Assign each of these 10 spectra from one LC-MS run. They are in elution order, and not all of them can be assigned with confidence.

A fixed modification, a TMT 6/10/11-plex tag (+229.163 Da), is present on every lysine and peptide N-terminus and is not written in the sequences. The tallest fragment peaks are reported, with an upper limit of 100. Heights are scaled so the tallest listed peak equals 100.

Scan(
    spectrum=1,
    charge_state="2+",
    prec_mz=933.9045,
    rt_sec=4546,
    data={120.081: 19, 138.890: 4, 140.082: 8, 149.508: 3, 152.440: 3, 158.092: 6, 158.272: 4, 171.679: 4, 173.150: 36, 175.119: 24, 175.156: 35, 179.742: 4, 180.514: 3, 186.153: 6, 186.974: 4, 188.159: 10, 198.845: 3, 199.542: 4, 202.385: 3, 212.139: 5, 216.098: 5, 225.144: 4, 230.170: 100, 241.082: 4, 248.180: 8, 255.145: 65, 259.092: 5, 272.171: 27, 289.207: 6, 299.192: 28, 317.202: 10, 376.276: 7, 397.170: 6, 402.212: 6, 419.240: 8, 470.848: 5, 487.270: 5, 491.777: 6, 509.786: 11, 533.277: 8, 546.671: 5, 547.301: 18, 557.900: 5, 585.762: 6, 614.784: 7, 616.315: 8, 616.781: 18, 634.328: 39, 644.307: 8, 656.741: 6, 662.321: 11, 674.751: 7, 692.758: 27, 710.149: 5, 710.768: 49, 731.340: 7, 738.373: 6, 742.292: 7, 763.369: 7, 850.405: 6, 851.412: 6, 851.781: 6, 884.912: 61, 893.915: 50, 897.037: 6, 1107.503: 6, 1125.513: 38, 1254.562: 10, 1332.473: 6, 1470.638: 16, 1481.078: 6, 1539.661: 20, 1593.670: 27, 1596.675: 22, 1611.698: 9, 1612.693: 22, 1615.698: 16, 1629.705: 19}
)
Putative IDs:
* S[+79.9663]SEESTSSESGAFPR (prob. 98%)
PTMs: phosphorylation on S1
Chemical formula: C70[13C]4H117N19[15N]O34P
Intensity explained: 45%
Cleavages seen: 10 of 14
Annotation:
cleaved tag: 230.170
y2-17: 255.145
precursor-98(2+): 884.912
y6: 634.328
y11: 1125.513
y2: 272.171
y1: 175.119
Imm-F: 120.081
y5: 547.301
y14: 1470.638
y12: 1254.562
b4-98: 644.307
y3: 419.240
y6-18: 616.315
b5-98: 731.340
b4: 742.292
y7: 763.369
y11-18: 1107.503
b1: 397.170
y8 iso1: 851.412
y1-17: 158.092
y8: 850.405
y3-17: 402.212
internal SGA: 216.098

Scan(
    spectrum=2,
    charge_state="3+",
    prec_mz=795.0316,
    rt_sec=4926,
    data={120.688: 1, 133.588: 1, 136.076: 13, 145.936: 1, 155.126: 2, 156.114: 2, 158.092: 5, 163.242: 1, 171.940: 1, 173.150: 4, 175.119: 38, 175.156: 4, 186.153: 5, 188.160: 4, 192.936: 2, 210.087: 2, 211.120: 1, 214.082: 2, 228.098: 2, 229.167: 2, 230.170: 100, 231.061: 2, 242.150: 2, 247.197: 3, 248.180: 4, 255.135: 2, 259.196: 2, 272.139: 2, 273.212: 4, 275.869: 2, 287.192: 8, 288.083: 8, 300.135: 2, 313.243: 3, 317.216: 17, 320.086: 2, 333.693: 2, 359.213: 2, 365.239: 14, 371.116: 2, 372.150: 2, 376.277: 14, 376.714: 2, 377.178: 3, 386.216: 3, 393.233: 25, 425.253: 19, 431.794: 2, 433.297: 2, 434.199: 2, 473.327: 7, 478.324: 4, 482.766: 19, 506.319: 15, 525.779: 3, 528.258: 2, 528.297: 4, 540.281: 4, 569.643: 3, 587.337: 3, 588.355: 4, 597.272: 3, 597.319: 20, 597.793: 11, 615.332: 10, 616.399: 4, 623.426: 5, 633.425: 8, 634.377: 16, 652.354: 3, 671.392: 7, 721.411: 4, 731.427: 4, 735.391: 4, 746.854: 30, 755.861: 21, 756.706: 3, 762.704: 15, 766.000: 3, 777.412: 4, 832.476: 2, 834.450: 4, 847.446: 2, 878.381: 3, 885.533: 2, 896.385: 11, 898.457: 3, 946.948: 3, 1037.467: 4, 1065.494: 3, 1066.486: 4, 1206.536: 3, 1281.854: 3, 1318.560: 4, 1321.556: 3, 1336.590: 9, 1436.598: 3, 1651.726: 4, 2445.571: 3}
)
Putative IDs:
* YLQSGS[+79.9663]EDDDDTDTKR (prob. 95%)
PTMs: phosphorylation on S6
Chemical formula: C89[13C]8H154N23[15N]2O42P
Intensity explained: 50%
Cleavages seen: 10 of 15
Annotation:
cleaved tag: 230.170
y1: 175.119
b1: 393.233
y6(2+): 482.766
y5(2+): 425.253
y3(2+): 317.216
b3: 634.377
b2: 506.319
a1: 365.239
Imm-Y: 136.076
y8(2+): 597.793
y3: 633.425
y1-17: 158.092
b4: 721.411
y4-17: 731.427
y3-17: 616.399
a2: 478.324
y7(2+): 540.281
y13-98: 1651.726
b11-98: 1436.598
y5-17: 832.476
b6-98: 847.446

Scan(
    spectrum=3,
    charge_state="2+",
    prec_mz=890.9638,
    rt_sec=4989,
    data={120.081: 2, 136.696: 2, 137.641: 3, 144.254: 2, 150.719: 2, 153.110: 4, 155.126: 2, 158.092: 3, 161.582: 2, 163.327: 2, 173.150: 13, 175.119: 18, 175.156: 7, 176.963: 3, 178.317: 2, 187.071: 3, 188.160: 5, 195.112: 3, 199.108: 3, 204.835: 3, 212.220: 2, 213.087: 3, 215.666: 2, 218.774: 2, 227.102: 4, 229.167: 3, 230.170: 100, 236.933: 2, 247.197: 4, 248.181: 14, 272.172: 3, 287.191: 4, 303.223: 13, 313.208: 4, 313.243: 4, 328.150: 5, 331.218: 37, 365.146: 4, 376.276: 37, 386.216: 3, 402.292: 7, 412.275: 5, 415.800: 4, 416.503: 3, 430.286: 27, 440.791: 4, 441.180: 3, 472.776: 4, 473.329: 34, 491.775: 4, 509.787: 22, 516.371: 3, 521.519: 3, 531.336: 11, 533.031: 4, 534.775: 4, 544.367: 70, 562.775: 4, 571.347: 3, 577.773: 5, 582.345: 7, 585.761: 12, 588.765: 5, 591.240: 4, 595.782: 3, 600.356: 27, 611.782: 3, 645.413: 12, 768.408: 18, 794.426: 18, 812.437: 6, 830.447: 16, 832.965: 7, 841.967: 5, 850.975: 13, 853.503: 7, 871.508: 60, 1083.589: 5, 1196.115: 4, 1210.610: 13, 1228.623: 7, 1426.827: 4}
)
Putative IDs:
* TVTS[+79.9663]PDPETPAK (prob. 98%)
PTMs: phosphorylation on S4
Chemical formula: C69[13C]8H128N15[15N]2O28P
Intensity explained: 54%
Cleavages seen: 8 of 11
Annotation:
cleaved tag: 230.170
y3: 544.367
y6: 871.508
y1: 376.276
b1: 331.218
b2: 430.286
b4-98: 600.356
a1: 303.223
y4: 645.413
b3: 531.336
y6-18: 853.503
a2: 402.292
b6-98: 812.437
precursor-98(2+): 841.967
b2-18: 412.275
internal PET: 328.150
y8: 1083.589
internal PE: 227.102
internal PD: 213.087
internal TP: 199.108

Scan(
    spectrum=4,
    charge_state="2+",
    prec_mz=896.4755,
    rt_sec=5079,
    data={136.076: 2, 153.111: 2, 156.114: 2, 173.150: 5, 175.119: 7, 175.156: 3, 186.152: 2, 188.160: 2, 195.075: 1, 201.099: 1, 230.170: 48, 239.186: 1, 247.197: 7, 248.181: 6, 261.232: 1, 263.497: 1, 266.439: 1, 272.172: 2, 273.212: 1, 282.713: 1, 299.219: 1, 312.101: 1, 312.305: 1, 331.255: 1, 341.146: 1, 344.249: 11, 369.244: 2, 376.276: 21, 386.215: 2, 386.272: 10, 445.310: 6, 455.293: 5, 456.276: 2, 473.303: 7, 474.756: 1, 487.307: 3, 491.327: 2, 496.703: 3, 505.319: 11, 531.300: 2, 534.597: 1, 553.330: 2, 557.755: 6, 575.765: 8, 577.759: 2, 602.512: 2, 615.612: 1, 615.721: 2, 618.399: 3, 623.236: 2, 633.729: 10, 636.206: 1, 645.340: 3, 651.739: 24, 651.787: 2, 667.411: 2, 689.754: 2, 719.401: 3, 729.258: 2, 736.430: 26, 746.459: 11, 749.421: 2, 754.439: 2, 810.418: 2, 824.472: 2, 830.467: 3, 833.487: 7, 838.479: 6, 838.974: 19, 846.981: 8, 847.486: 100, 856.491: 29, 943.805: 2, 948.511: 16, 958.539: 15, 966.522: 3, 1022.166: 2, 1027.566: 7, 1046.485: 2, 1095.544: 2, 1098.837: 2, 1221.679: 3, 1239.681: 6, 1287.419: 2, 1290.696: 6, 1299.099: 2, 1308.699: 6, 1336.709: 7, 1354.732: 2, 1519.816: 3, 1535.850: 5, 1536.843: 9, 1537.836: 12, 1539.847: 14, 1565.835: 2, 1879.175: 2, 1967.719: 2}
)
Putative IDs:
* RSPPS[+79.9663]PDQIEK (prob. 99%)
PTMs: phosphorylation on S5
Chemical formula: C69[13C]8H129N18[15N]2O26P
Intensity explained: 51%
Cleavages seen: 8 of 10
Annotation:
precursor-98(2+): 847.486
cleaved tag: 230.170
b5-98: 736.430
y1: 376.276
b7-98: 948.511
y6: 958.539
y4: 746.459
y2: 505.319
b1: 386.272
b2: 473.303
b6-98: 833.487
y7-98: 1027.566
a2: 445.310
y10-98: 1308.699
b2-18: 455.293
y2-18: 487.307
y3: 618.399
y9-98: 1221.679
b2-17: 456.276
b3-17: 553.330
b7: 1046.485
b4: 667.411
internal PDQ: 341.146
b7-98(2+): 474.756

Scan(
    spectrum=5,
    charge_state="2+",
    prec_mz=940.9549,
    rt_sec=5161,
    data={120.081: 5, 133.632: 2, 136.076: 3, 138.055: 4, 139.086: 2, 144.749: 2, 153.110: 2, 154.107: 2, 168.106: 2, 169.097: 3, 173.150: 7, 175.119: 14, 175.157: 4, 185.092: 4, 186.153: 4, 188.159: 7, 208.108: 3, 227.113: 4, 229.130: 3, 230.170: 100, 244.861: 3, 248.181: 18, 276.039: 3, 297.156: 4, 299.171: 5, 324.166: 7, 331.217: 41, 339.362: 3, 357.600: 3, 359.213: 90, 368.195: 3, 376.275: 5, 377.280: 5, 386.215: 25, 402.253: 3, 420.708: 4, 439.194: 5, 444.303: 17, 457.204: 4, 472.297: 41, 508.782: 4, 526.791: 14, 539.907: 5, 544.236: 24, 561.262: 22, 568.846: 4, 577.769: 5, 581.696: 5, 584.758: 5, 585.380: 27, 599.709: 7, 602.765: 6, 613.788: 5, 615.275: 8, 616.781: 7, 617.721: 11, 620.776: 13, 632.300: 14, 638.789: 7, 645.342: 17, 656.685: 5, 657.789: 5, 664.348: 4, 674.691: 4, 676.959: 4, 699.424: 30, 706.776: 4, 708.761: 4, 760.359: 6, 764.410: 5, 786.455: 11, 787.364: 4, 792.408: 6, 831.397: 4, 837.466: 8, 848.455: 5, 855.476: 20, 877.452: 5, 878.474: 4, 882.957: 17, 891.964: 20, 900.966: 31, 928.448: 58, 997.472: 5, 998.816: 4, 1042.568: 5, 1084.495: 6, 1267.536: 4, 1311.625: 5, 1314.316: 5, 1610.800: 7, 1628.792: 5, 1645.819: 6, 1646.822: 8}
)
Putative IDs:
* EILNSS[+79.9663]PAQAPSRDS (prob. 99%)
PTMs: phosphorylation on S6
Chemical formula: C72[13C]4H127N21[15N]O31P
Intensity explained: 56%
Cleavages seen: 10 of 14
Annotation:
cleaved tag: 230.170
b1: 359.213
y9: 928.448
b2: 472.297
a1: 331.217
b4: 699.424
b3: 585.380
y5-17: 544.236
y5: 561.262
precursor-98(2+): 891.964
b6-98: 855.476
a2: 444.303
y6: 632.300
b5: 786.455
y6-17: 615.275
y11-98: 1084.495
y7: 760.359
y10-98: 997.472
y13-98: 1311.625
internal PS: 185.092
y8: 831.397
internal PAQ: 297.156
internal PAQA: 368.195
internal PA: 169.097

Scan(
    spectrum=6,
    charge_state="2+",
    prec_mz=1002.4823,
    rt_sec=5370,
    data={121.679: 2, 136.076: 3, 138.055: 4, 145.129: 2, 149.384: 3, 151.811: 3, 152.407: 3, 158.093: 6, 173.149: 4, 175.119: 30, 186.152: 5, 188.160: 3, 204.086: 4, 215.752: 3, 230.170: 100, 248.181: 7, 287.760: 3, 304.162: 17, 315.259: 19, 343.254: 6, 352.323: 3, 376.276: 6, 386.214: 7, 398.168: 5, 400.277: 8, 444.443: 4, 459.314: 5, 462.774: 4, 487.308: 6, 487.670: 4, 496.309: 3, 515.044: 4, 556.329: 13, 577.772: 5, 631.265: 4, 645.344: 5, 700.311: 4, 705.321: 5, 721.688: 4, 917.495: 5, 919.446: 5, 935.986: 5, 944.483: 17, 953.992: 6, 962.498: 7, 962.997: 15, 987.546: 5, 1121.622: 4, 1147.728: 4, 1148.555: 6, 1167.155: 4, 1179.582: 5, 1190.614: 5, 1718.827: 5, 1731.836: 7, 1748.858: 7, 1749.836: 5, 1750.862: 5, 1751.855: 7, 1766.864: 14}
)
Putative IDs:
* IGSS[+79.9663]TTASATLGNTEER (prob. 55%)
* IGSSTT[+79.9663]ASATLGNTEER (prob. 20%)
* IGSST[+79.9663]TASATLGNTEER (prob. 20%)
Positional isomers that this scan does not fully resolve.
Annotation, assuming the first:
cleaved tag: 230.170
y1: 175.119
a1: 315.259
y2: 304.162
b4-98: 556.329
b2: 400.277
b1: 343.254
b3: 487.308
y11: 1148.555
y1-17: 158.093
a3: 459.314
y8: 919.446
y6: 705.321
y5-17: 631.265

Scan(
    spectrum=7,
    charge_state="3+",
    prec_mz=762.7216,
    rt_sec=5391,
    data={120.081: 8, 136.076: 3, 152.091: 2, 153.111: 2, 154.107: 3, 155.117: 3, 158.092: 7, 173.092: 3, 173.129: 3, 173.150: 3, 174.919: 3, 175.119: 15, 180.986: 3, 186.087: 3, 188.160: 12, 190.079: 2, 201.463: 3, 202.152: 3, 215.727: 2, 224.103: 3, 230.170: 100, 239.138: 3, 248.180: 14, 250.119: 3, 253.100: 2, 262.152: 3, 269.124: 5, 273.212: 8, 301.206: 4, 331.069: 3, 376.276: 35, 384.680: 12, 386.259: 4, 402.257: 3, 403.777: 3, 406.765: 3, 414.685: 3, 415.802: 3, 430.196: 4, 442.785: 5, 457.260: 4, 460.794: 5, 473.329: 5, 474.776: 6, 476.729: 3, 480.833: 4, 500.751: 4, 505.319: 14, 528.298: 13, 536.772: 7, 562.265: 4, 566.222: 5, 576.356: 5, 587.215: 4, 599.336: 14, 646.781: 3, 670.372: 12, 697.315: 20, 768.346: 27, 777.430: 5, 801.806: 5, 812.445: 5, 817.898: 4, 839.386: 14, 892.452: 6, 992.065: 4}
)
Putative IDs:
* ASS[+79.9663]AAAAANATVVDSNAEK (prob. 65%)
* AS[+79.9663]SAAAAANATVVDSNAEK (prob. 30%)
Positional isomers that this scan does not fully resolve.
Annotation, assuming the first:
cleaved tag: 230.170
y1: 376.276
b6: 768.346
b5: 697.315
y2: 505.319
b5-98: 599.336
b7: 839.386
b4-98: 528.298
b6-98: 670.372
a1: 273.212
y6: 892.452
b8-98: 812.445
y3: 576.356
y5: 777.430
b1: 301.206
b3-98: 457.260

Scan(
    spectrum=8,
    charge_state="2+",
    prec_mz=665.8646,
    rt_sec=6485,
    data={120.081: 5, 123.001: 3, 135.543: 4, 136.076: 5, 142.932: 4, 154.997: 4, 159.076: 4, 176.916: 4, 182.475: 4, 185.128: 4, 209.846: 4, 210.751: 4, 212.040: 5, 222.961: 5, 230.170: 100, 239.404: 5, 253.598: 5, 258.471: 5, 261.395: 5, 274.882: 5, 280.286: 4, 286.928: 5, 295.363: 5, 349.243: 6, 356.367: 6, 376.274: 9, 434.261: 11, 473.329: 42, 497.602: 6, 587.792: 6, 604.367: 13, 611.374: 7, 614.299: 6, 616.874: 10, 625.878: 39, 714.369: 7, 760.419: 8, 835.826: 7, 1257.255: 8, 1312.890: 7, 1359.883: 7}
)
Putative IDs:
* FGLGSS[+79.9663]PK (prob. 90%)
* FGLGS[+79.9663]SPK (prob. 5%)
Positional isomers that this scan does not fully resolve.
PTMs: phosphorylation on S6
Chemical formula: C52[13C]8H98N11[15N]2O18P
Intensity explained: 50%
Cleavages seen: 4 of 7
Annotation, assuming the first:
cleaved tag: 230.170
y2: 473.329
b4: 604.367
b2: 434.261
precursor-98(2+): 616.874
y1: 376.274
b6-98: 760.419
a1: 349.243
Imm-F: 120.081

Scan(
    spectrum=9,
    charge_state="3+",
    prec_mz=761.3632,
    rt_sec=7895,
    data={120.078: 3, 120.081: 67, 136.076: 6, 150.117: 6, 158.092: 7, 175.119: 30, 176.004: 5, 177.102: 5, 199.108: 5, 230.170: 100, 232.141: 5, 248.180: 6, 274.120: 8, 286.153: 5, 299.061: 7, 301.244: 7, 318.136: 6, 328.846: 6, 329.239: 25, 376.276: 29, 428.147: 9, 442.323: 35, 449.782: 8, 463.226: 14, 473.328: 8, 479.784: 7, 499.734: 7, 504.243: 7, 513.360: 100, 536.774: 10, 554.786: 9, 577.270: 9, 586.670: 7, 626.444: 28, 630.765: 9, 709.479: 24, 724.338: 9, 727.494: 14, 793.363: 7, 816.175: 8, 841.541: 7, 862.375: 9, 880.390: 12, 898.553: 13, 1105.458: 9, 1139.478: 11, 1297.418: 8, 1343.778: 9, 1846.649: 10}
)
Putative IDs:
* VLALTNGFGDSSS[+79.9663]FNGSSGR (prob. 75%)
* VLALTNGFGDSS[+79.9663]SFNGSSGR (prob. 15%)
* VLALTNGFGDS[+79.9663]SSFNGSSGR (prob. 5%)
Positional isomers that this scan does not fully resolve.
Annotation, assuming the first:
b3: 513.360
cleaved tag: 230.170
Imm-F: 120.081
b2: 442.323
y1: 175.119
b4: 626.444
b1: 329.239
b5-18: 709.479
b5: 727.494
y5: 463.226
b7: 898.553
y9-98: 880.390
y12-98: 1139.478
y7: 724.338
y6: 577.270
a1: 301.244
b6: 841.541
y8-98: 793.363
y1-17: 158.092
y2: 232.141

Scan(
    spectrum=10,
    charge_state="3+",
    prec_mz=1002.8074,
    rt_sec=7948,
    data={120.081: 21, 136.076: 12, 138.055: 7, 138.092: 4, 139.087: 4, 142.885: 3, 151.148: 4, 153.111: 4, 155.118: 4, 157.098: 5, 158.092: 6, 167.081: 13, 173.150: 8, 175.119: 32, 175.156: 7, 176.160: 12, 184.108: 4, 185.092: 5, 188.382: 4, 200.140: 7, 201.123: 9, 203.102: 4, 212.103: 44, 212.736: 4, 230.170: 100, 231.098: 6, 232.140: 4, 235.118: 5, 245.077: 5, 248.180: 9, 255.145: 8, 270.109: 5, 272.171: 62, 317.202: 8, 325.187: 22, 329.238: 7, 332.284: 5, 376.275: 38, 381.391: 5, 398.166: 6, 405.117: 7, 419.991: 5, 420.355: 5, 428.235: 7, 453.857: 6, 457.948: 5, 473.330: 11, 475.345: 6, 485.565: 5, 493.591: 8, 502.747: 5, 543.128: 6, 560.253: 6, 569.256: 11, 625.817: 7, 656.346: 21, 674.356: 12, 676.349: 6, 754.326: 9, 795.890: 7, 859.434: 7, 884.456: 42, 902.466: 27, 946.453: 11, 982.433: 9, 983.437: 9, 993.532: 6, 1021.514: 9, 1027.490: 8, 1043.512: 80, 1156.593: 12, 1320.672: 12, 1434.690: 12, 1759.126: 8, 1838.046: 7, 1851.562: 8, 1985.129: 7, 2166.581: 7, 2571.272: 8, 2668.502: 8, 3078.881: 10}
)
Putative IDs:
* S[+79.9663]ELDLDHPNIEDYLPSGSSINEPR (prob. 75%)
* SELDLDHPNIEDY[+79.9663]LPSGSSINEPR (prob. 15%)
Positional isomers that this scan does not fully resolve.
Annotation, assuming the first:
cleaved tag: 230.170
y10: 1043.512
y2: 272.171
b6-98: 884.456
y1: 175.119
internal PNI: 325.187
b4-98: 656.346
y11: 1156.593
Imm-Y: 136.076
y13: 1434.690
y9: 946.453
internal PNIED: 569.256
b6 iso1: 983.437
b7-98: 1021.514
b6: 982.433
b4: 754.326
y2-17: 255.145
y8: 859.434
b2-98: 428.235
b7(2+): 560.253
y1-17: 158.092

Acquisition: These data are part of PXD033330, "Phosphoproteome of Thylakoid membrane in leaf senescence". Sample from Arabidopsis thaliana. Protein digestion was performed with trypsin. MS instrument: Q Exactive.